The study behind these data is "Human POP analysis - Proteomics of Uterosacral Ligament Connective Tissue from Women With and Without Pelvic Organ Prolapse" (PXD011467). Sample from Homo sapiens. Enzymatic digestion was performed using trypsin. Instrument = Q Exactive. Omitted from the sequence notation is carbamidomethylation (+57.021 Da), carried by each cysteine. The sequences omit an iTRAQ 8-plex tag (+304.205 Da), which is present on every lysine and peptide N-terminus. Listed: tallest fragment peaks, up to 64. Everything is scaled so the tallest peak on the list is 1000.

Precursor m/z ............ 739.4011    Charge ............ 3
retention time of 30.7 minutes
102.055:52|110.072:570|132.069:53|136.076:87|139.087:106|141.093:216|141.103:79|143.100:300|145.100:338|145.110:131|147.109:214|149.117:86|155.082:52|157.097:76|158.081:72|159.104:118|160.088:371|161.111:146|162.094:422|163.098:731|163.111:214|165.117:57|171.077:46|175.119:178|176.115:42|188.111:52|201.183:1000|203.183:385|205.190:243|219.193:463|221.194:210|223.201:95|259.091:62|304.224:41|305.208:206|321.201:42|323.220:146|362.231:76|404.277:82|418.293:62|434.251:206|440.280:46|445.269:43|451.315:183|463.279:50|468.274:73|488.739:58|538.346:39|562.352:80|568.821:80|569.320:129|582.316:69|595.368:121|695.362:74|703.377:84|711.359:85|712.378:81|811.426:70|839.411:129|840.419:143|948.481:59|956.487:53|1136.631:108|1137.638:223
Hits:
#1 EFNKYDTDGSK [good, 90%]
Monoisotopic mass: 2215.1889 Da
Share of listed intensity explained: 10%
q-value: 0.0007
Source protein: Actin-related protein 3 (ACTR3, P61158)
Location: 241-251
Species: Homo sapiens
Stretches of unproven order: F2-N3, K4-D6, T7-D8
Peak annotations: 102.055 is immonium E; 136.076 is immonium Y; 305.208 is cleaved tag; 434.251 is b1+; 451.315 is y1+; 538.346 is y2+; 595.368 is y3+; 695.362 is b3+; 703.377 is b6++